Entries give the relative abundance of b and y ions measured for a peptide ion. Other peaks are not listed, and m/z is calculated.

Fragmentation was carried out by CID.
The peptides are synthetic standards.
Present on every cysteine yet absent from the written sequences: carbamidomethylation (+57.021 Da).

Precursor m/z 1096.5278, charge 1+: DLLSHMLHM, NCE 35
400.201 / 1.0 y_3+
531.242 / 6.0 y_4+
566.293 / 16.0 b_5+
668.301 / 11.0 y_5+
697.334 / 76.0 b_6+
755.333 / 16.0 y_6+
810.418 / 100.0 b_7+
868.417 / 9.0 y_7+
947.477 / 90.0 b_8+
981.501 / 26.0 y_8+

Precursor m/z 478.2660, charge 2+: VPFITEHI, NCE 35
197.128 / 5.0 b_2+
269.161 / 2.0 y_2+
344.197 / 3.0 b_3+
380.205 / 5.0 y_6++
398.203 / 3.0 y_3+
412.719 / 15.0 b_7++
428.732 / 100.0 y_7++
457.281 / 3.0 b_4+
499.251 / 11.0 y_4+
612.335 / 9.0 y_5+
687.371 / 2.0 b_6+
759.404 / 21.0 y_6+
824.430 / 4.0 b_7+
856.456 / 6.0 y_7+

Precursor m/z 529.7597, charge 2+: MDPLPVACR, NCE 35
247.075 / 6.0 b_2+
301.658 / 3.0 y_5++
344.127 / 2.0 b_3+
406.187 / 2.0 y_3+
406.726 / 100.0 y_7++
457.212 / 19.0 b_4+
464.239 / 4.0 y_8++
505.255 / 1.0 y_4+
602.308 / 50.0 y_5+
653.333 / 2.0 b_6+
715.392 / 1.0 y_6+
812.445 / 18.0 y_7+
927.472 / 2.0 y_8+

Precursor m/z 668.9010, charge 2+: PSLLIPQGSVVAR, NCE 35
298.176 / 5.0 b_3+
407.233 / 1.0 y_8++
411.260 / 19.0 b_4+
520.317 / 2.0 y_10++
524.344 / 33.0 b_5+
576.859 / 1.0 y_11++
588.346 / 2.0 y_6+
813.458 / 100.0 y_8+
926.542 / 11.0 y_9+
1039.626 / 4.0 y_10+
1091.646 / 1.0 b_11+

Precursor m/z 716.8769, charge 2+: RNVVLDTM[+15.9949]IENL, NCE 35
246.145 / 15.2 y_2+
271.151 / 4.3 b_2+
370.220 / 19.6 b_3+
375.187 / 13.0 y_3+
469.288 / 71.7 b_4+
473.245 / 10.9 b_8++
488.271 / 15.2 y_4+
529.787 / 21.7 b_9++
582.372 / 100.0 b_5+
594.308 / 34.8 b_10++
635.307 / 17.4 y_5+
651.330 / 60.9 b_11++
697.399 / 47.8 b_6+
736.355 / 15.2 y_6+
798.447 / 26.1 b_7+
851.382 / 37.0 y_7+
945.482 / 52.2 b_8+
964.466 / 45.7 y_8+
1058.566 / 76.1 b_9+
1063.534 / 13.0 y_9+
1187.609 / 80.4 b_10+

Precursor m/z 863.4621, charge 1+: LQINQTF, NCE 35
355.234 / 5.0 b_3+
395.193 / 7.0 y_3+
469.277 / 17.0 b_4+
509.235 / 19.0 y_4+
597.336 / 56.0 b_5+
622.320 / 32.0 y_5+
698.383 / 100.0 b_6+
750.378 / 3.0 y_6+

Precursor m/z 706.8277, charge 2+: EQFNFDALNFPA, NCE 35
334.176 / 31.0 y_3+
405.177 / 3.0 b_3+
448.219 / 17.0 y_4+
519.220 / 5.0 b_4+
561.303 / 40.0 y_5+
632.340 / 18.0 y_6+
666.288 / 37.0 b_5+
747.367 / 21.0 y_7+
781.315 / 11.0 b_6+
852.352 / 25.0 b_7+
894.436 / 8.0 y_8+
965.436 / 31.0 b_8+
1008.479 / 9.0 y_9+
1079.479 / 30.0 b_9+
1226.548 / 100.0 b_10+

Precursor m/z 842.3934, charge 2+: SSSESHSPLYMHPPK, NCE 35
244.166 / 3.0 y_2+
341.218 / 54.0 y_3+
478.178 / 7.0 b_5+
535.279 / 1.0 y_9++
603.758 / 5.0 b_11++
609.318 / 8.0 y_5+
615.237 / 11.0 b_6+
647.324 / 14.0 y_11++
672.288 / 9.0 b_12++
702.269 / 38.0 b_7+
711.845 / 5.0 y_12++
720.814 / 5.0 b_13++
755.361 / 11.0 y_13++
769.341 / 5.0 b_14++
772.381 / 11.0 y_6+
798.877 / 8.0 y_14++
799.322 / 4.0 b_8+
885.465 / 2.0 y_7+
912.406 / 11.0 b_9+
982.518 / 64.0 y_8+
1069.550 / 42.0 y_9+
1075.469 / 8.0 b_10+
1206.510 / 31.0 b_11+
1293.641 / 7.0 y_11+
1343.568 / 100.0 b_12+
1440.621 / 1.0 b_13+

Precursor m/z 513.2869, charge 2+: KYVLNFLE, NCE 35
148.060 / 11.0 y_1+
252.663 / 3.0 b_4++
261.145 / 15.0 y_2+
292.166 / 2.0 b_2+
383.218 / 12.0 b_6++
391.234 / 14.0 b_3+
408.213 / 19.0 y_3+
439.760 / 51.0 b_7++
504.318 / 100.0 b_4+
522.256 / 6.0 y_4+
618.361 / 12.0 b_5+
635.340 / 9.0 y_5+
734.408 / 2.0 y_6+
765.429 / 23.0 b_6+
878.513 / 70.0 b_7+

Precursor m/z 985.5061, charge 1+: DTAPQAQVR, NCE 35
584.267 / 1.0 b_6+
698.394 / 5.0 y_6+
769.432 / 4.0 y_7+
870.479 / 100.0 y_8+

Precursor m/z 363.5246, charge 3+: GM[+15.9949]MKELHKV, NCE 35
192.124 / 6.5 y_3++
205.064 / 7.8 b_2+
246.181 / 9.1 y_2+
248.666 / 67.5 y_4++
297.125 / 3.9 b_5++
313.187 / 2.6 y_5++
336.105 / 24.7 b_3+
353.667 / 3.9 b_6++
377.235 / 11.7 y_6++
383.240 / 35.1 y_3+
422.196 / 3.9 b_7++
442.755 / 100.0 y_7++
464.200 / 6.5 b_4+
486.244 / 28.6 b_8++
496.324 / 19.5 y_4+
516.272 / 6.5 y_8++
593.242 / 31.2 b_5+
625.367 / 3.9 y_5+
706.326 / 2.6 b_6+